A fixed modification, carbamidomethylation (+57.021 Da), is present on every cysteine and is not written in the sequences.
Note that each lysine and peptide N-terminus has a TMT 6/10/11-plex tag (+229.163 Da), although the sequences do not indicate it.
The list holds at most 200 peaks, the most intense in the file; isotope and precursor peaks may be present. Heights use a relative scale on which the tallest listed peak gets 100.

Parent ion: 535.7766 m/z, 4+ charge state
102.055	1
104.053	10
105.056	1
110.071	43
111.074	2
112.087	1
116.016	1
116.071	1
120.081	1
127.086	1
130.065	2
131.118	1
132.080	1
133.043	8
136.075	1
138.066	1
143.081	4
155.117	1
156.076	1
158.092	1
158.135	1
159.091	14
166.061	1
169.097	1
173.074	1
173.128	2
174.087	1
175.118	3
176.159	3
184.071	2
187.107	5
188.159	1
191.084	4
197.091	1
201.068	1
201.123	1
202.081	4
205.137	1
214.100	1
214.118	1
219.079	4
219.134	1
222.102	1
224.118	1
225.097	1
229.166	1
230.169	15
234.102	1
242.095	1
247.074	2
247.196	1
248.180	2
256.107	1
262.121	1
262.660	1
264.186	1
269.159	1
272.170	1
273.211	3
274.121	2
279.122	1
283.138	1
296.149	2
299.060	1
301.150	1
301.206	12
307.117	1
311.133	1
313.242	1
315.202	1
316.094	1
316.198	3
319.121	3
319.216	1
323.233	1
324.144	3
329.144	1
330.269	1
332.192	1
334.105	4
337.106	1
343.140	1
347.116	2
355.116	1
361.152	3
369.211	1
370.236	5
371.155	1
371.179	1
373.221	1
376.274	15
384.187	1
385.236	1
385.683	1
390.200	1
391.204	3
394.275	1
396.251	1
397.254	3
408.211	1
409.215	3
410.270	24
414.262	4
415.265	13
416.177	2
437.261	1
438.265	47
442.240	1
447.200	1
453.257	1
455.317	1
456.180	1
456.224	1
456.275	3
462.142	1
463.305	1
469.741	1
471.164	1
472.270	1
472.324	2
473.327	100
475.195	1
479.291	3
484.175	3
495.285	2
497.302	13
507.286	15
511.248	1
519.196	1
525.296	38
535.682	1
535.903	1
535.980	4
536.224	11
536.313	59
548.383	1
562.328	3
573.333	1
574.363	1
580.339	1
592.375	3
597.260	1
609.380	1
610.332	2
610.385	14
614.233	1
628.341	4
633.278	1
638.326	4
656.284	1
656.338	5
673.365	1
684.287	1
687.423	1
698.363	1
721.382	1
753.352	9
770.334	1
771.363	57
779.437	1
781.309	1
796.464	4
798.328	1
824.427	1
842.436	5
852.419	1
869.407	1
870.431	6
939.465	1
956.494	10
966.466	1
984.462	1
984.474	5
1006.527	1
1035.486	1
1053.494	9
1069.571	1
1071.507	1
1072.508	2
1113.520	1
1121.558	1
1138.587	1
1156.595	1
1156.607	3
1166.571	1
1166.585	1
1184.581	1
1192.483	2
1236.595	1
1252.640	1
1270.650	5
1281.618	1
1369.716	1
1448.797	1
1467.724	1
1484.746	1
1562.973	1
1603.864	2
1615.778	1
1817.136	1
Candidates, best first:
- AHSMDVNSICWHPK (0.99)
PTMs: only the fixed ones
Calculated monoisotopic mass: 2139.0759 Da
Explained intensity: 72%
Bonds covered: 13 of 13
Source protein: Probable cytosolic iron-sulfur protein assembly protein CIAO1 homolog (v1g226592, A7RWD2)
Order taken from the database: none
Peak identities: 473.33 y2, 771.36 b5, 438.27 b2, 110.07 imm H, 525.30 b3, 410.27 a2, 230.17 cleaved tag, 376.27 y1, 507.29 b3-18, 610.39 y3, 159.09 imm W, 497.30 a3, 301.21 b1, 104.05 imm M, 956.49 y5, 1053.49 b8-18, 753.35 b5-18, 133.04 imm C(cam), 870.43 b6, 1270.65 y8, 984.47 b7, 656.34 b4, 842.44 a6, 191.08 internal SM-28, 796.46 y4, 202.08 internal NS, 628.34 a4, 638.33 b4-18, 219.08 internal SM, 334.11 internal SMD, 484.18 internal CWH, 592.38 y3-18, 361.15 internal SIC, 273.21 a1, 324.14 internal WH, 1156.61 y7, 319.12 internal CW-28, 296.15 internal WH-28, 247.07 internal MD, 111.07 imm H isotope, 173.13 internal SI-28, 274.12 internal IC, 184.07 internal NS-18, 347.12 internal CW, 416.18 internal DVNS, 214.12 internal VN, 174.09 internal NS-28, 329.14 internal DVN, 939.47 y5-17, 966.47 b7-18, 475.20 internal NSIC, 301.15 internal VNS, 1484.75 y10, 201.12 internal SI, 1166.59 b9-18, 1369.72 y9, 471.16 internal HSMD, 779.44 y4-17, 283.14 internal VNS-18, 1071.51 b8, 1184.58 b9, 852.42 b6-18, 455.32 y2-18, 316.09 internal SMD-18, 225.10 internal HS, 201.07 internal SM-18, 1467.72 y10-17, 597.26 internal ICWH, 105.06 imm M isotope, 1252.64 y8-18, 1156.60 a9, 1069.57 y6, 343.14 internal SIC-18, 1615.78 y11

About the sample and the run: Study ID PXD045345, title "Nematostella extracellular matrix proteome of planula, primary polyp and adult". Species of origin: Nematostella vectensis. Sample details: material: decellularized mesoglea (extracellular matrix). The proteins were cleaved with trypsin. The mass spectrometer was Q Exactive.